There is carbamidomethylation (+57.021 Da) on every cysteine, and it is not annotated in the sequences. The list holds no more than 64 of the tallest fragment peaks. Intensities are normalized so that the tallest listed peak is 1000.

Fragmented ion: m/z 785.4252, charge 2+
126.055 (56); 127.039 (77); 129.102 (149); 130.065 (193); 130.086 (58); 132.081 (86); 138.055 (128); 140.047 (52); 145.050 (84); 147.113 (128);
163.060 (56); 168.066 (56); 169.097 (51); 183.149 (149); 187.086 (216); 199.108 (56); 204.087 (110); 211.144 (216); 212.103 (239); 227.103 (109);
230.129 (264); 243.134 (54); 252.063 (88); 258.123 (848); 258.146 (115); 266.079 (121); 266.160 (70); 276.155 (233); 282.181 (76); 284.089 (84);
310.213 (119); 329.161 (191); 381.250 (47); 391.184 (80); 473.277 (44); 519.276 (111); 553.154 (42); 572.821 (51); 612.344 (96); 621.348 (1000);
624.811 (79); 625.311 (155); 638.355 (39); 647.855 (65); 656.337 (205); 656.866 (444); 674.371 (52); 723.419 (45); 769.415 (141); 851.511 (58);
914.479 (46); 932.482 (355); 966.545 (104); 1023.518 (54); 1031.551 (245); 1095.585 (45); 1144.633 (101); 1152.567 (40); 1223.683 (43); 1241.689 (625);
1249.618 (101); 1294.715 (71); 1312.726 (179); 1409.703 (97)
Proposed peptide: AWAPLVYLHKDEK [0.99]
Modifications: none
Monoisotopic mass: 1568.8351 Da
Error: +0.5 ppm
Explained intensity: 70%
Backbone bonds with an ion: 11 of 12
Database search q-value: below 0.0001
Source protein: Peptidoglycan binding-like domain-containing protein (NEMVEDRAFT_v1g214361, A7SM14)
Residues: 100-112
Measured neutral mass: 1568.836 Da
Peak annotations: 621.348 = y10++ | 258.123 = b2 | 1241.689 = y10 | 656.866 = y11++ | 932.482 = y7 | 230.129 = a2 | 1031.551 = y8 | 276.155 = y2 | 211.144 = PL internal | 656.337 = y5 | 329.161 = b3 | 1312.726 = y11 | 129.102 = y1-H2O | 183.149 = PL-CO internal | 769.415 = y6 | 147.113 = y1 | 310.213 = PLV internal | 258.146 = y2-H2O | 519.276 = y4 | 1144.633 = y9 | 612.344 = y10-H2O++ | 391.184 = y3 | 282.181 = APL internal | 266.160 = HK internal | 647.855 = b11++ | 130.086 = y1-NH3 | 169.097 = AP internal | 572.821 = y9++ | 381.250 = APLV internal | 914.479 = y7-H2O | 723.419 = PLVYLH internal | 473.277 = PLVY internal | 1223.683 = y10-H2O

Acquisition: This sample is of Nematostella vectensis origin. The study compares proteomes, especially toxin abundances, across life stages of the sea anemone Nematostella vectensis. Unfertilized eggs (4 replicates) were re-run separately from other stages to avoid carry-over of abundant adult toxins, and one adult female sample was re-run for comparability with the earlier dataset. Proteolysis: trypsin. Fragmentation was carried out by HCD, with Q Exactive as the instrument.